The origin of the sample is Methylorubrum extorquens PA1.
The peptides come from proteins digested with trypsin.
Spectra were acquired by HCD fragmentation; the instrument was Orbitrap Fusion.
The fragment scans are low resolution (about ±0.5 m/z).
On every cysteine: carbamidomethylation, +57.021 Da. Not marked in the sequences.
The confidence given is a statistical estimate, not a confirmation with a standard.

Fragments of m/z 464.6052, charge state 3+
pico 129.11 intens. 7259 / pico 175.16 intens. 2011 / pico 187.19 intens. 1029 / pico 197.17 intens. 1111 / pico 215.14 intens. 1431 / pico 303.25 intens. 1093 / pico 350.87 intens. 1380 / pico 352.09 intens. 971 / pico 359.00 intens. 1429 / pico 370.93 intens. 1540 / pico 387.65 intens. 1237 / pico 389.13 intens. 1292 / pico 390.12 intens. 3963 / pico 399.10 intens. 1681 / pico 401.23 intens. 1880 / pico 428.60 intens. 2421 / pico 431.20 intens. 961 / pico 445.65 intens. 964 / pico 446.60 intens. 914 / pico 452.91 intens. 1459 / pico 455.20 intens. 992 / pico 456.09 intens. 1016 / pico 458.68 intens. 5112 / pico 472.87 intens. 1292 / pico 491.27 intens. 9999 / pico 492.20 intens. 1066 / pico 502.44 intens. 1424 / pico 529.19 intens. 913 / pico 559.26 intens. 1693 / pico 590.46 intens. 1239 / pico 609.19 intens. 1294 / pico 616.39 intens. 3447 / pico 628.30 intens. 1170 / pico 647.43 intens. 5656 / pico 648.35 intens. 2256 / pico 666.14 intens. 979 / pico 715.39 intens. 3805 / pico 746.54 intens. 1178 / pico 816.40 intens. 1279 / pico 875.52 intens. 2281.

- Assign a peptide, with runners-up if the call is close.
  KFLKEVGVTSQR
Certainty: 0.99
Other contenders: none in contention

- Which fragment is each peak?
  * 491.27 = y4
* 647.43 = y6
* 458.68 = parent-H2O+++
* 390.12 = y3
* 875.52 = y8
* 648.35 = y6 isotope
* 175.16 = y1
* 559.26 = y10++
* 389.13 = b3
* 590.46 = y5
* 746.54 = y7
* 303.25 = y2
* 492.20 = y4 isotope

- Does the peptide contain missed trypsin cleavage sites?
  missed=2; after K1 and K4.